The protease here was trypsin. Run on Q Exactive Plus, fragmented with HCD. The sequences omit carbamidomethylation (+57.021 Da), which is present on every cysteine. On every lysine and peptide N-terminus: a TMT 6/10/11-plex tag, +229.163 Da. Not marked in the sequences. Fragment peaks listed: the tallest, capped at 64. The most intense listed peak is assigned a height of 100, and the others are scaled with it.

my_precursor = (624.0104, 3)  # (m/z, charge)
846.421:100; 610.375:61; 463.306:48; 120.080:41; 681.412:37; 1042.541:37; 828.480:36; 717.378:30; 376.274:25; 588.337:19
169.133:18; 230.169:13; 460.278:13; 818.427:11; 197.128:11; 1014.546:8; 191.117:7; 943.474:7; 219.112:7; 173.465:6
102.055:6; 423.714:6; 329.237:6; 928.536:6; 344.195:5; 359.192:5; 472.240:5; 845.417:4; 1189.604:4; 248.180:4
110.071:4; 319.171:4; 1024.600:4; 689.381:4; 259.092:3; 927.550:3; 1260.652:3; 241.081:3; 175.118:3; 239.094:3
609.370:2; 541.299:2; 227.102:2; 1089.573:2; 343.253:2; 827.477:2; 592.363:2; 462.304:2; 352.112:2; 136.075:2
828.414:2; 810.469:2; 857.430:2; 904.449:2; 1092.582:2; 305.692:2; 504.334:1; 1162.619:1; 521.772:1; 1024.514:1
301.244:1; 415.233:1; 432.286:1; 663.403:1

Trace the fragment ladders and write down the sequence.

At charge 3+, a precursor m/z of 624.0104 gives a neutral mass of 1869.009 Da.

y ions, from the C-terminus, starting at water plus a proton (19.018):
y1 376.274: +357.256 = K(+229.16)
y2 463.306: +87.032 = S
y3 610.375: +147.069 = F
y4 681.412: +71.037 = A
y5 828.480: +147.068 = F
y6 927.550: +99.070 = V
y7 1024.600: +97.050 = P
From the end of the y ladder to the whole peptide (MH+): 845.42 = residues left unassigned

b series, N-terminal end first, starting from the mass of a proton (1.007):
b1 329.237: +328.230 = V with the terminal +229.16
b2 460.278: +131.041 = M
b3 588.337: +128.059 = Q
b4 717.378: +129.041 = E
b5 846.421: +129.043 = E
b6 943.474: +97.053 = P
b7 1042.541: +99.067 = V
b8 1189.604: +147.063 = F
b9 1260.652: +71.048 = A
From the last b ion to the whole peptide (MH+ - H2O): 591.35 = residues left unassigned

The peptide matched here is VMQEEPVFAFSK; its mass is calculated as 1869.011 Da.

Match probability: 0.99
Annotation: Imm-E (102.055), Imm-F (120.080), internal PV-CO (169.133), internal FA-CO (191.117), internal PV (197.128), internal FA (219.112), internal EP (227.102), whole tag (230.169), internal EE-H2O (241.081), internal EE (259.092), a1 (301.244), y3²⁺ (305.692), b1 (329.237), internal PVF (344.195), y1 (376.274), internal PVFA (415.233), a2 (432.286), b2 (460.278), y2 (463.306), b3 (588.337), y3-H2O (592.363), y3 (610.375), y4-H2O (663.403), y4 (681.412), a4 (689.381), b4 (717.378), y5-H2O (810.469), a5 (818.427), b5-H2O (828.414), y5 (828.480), b5 (846.421), y6 (927.550), b6 (943.474), a7 (1014.546), y7 (1024.600), b7 (1042.541), b8 (1189.604), b9 (1260.652)